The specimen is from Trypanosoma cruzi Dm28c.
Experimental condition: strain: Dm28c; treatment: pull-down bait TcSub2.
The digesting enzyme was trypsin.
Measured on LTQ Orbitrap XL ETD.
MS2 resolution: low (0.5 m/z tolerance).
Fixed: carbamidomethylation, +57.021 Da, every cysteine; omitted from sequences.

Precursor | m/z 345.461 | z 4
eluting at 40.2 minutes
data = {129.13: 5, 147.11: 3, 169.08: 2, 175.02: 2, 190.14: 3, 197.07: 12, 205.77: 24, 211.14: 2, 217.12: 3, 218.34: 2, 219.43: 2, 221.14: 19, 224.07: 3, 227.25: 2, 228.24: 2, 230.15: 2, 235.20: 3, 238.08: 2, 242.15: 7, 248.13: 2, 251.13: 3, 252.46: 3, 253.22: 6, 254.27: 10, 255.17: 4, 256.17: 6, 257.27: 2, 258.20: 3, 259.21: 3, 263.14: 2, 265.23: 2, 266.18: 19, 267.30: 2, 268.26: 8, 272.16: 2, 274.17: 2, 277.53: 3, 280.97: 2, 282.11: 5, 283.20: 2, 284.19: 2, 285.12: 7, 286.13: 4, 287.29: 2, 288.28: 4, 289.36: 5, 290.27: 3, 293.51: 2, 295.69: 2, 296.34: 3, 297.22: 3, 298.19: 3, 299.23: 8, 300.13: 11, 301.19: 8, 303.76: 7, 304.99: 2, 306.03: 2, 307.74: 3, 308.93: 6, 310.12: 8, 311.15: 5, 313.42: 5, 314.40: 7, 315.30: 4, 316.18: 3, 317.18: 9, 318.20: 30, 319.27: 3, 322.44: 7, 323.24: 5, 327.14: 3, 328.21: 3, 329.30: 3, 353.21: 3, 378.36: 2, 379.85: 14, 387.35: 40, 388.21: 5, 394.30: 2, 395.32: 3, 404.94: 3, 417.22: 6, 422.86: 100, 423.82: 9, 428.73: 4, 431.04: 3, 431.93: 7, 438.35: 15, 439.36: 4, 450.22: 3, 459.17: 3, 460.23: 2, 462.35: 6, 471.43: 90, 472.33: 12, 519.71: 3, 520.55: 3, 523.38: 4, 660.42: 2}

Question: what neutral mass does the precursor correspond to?
M = (m/z − 1.00728) × 4 = 1377.815 Da.

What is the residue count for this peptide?
Residues: 12.

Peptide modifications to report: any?
Nope.

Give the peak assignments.
* 147.11 = y1
* 242.15 = b2
* 248.13 = y2
* 387.35 = y6^2
* 395.32 = y3
* 422.86 = y7^2 or y11^3
* 438.35 = b4
* 439.36 = b4 iso1
* 471.43 = y8^2
* 523.38 = y4
* 660.42 = y5

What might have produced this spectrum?
LKVPPALHQFTK - 0.99

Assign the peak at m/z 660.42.
m/z 660.42 is identified as y5, representing the last 5 residues (HQFTK), charge 1+.

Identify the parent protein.
60S ribosomal protein L7a (TCDM_01690, V5DPU1), residues 115 to 126.

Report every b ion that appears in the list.
b2 and b4.

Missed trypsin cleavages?
1 altogether: after K2.